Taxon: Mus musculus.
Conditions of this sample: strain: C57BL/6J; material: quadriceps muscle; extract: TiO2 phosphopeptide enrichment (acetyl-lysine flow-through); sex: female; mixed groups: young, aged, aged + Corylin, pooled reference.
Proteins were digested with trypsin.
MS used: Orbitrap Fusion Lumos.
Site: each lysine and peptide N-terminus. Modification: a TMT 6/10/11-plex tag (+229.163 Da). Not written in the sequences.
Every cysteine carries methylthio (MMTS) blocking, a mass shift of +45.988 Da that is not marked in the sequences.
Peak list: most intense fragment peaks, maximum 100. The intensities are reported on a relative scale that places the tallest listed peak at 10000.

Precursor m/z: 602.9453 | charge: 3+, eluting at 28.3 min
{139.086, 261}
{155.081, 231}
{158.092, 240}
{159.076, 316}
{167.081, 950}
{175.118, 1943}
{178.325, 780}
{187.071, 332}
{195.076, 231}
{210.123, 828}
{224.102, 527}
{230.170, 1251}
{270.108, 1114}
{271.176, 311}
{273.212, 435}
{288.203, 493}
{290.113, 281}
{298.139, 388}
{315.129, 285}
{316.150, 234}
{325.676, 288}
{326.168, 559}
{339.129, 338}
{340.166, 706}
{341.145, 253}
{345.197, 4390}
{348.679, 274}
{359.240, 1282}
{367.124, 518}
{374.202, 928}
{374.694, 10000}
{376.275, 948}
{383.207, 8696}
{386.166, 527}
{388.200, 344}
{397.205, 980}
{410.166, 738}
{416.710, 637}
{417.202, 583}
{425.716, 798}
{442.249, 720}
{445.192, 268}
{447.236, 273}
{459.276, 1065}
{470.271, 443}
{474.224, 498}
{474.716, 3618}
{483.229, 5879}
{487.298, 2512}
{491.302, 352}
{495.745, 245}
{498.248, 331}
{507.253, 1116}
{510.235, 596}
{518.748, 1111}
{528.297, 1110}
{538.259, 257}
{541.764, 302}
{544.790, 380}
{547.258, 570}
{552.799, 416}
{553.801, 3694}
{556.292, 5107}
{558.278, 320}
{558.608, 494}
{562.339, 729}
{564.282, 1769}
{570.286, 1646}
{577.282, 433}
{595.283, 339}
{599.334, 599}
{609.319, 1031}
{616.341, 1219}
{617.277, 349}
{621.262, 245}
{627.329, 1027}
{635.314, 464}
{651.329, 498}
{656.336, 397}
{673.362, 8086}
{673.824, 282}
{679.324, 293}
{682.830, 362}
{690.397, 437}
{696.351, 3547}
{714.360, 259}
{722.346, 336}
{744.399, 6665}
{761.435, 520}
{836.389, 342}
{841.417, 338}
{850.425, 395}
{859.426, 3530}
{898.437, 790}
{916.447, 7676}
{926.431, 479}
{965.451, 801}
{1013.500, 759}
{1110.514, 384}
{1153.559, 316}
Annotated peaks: 155.081: internal-PG, 158.092: y1-NH3, 159.076: internal-DA-CO, 175.118: y1, 187.071: internal-DA, 230.170: tag ion, 270.108: internal-PGD, 271.176: y2-NH3, 288.203: y2, 315.129: internal-GEQ, 341.145: internal-PGDA, 345.197: b1, 359.240: y3, 386.166: internal-AGEQ, 442.249: b2, 470.271: y4-NH3, 487.298: y4, 498.248: y10-H2O(2+), 507.253: y10(2+), 528.297: a3, 541.764: y11-H3PO4(2+), 556.292: b3, 570.286: precursor-H3PO4(3+), 577.282: y12-H3PO4(2+), 599.334: a4, 609.319: b4-H2O, 616.341: y5, 627.329: b4, 656.336: y6-NH3, 673.362: y6, 682.830: y14-H3PO4(2+), 696.351: b5-H3PO4, 744.399: y7, 841.417: y8-H2O, 850.425: b7-H3PO4, 859.426: y8, 898.437: y9-H2O, 916.447: y9, 965.451: b8-H3PO4, 1013.500: y10, 1153.559: y12-H3PO4
Ranking: {"DPNAS[Phospho]PGDAGEQAIR": "99%"}
Molecular formula: C68[13C]4H117N21[15N]O30P; Calculated mass: 1805.8148 Da; Precursor mass error: -0.4 ppm; Source protein: Vinculin (Vcl, Q64727); Position in protein: 286-300; Protein's organism: Mus musculus; Measured neutral mass: 1805.814 Da